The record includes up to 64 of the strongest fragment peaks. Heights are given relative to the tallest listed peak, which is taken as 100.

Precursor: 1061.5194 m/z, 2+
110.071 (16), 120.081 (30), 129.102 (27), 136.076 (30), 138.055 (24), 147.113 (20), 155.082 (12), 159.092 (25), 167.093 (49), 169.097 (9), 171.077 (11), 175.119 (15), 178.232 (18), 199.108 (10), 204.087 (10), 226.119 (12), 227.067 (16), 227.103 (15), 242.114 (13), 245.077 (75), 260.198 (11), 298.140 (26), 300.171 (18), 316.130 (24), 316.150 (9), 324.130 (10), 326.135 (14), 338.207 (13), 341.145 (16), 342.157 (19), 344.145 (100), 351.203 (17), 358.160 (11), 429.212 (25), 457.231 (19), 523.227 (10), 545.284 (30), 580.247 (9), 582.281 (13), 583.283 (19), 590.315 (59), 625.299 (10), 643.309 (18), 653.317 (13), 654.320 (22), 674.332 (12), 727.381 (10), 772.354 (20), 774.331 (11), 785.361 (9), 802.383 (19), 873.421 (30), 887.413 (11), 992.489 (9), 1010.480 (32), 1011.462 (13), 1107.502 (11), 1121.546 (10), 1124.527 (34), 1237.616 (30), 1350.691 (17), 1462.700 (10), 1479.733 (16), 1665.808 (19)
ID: EDVIWELLNHAQEH(+57.02)FGK
Posterior probability: 90%
Not ruled out: none
Modified residues: carbamidomethylation on H14; Calculated mass: 2121.0280 Da; Share of listed intensity explained: 61%; Cleavages seen: 14 of 16; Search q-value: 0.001; From protein: Serotransferrin (TF, Q29443); Location: 283-299; Organism: Bos taurus
Ions assigned: y1 +K at 147.11, y3 +FG at 351.20, y4 +H(+57.02) at 545.28, y5 +E at 674.33, y6 +Q at 802.38, y7 +A at 873.42, y8 +H at 1010.48, y9 +N at 1124.53, y10 +L at 1237.62, y11 +L at 1350.69, y12 +E at 1479.73, y13 +W at 1665.81, b2 +ED at 245.08, b3 +V at 344.15, b4 +I at 457.23, b5 +W at 643.31, b6 +E at 772.35, y1-H2O at 129.10, y6-NH3 at 785.36, y9-NH3 at 1107.50, y12-NH3 at 1462.70, b2-H2O at 227.07, b3-H2O at 326.14, b5-H2O at 625.30, a3 at 316.15, int. IW at 300.17, int. WE at 316.13, int. EH(+57.02) at 324.13, int. H(+57.02)F at 342.16, int. IWE at 429.21, int. AQEH(+57.02) at 523.23, imm H at 110.07, imm F at 120.08, imm W at 159.09

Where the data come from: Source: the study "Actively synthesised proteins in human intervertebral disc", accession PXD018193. The sample originates from Homo sapiens. Experimental condition: material: nucleus pulposus; clinical group: adolescent idiopathic scoliosis (young, non-degenerated); treatment: ex vivo explant culture with heavy arginine and lysine in hypoxia (1% oxygen); time: 7 days; medium: arginine- and lysine-free alpha-MEM with 10% dialysed FBS, Arg6 and Lys4. The sample was digested using trypsin. Fragmentation was carried out by HCD, with Orbitrap Fusion Lumos as the instrument.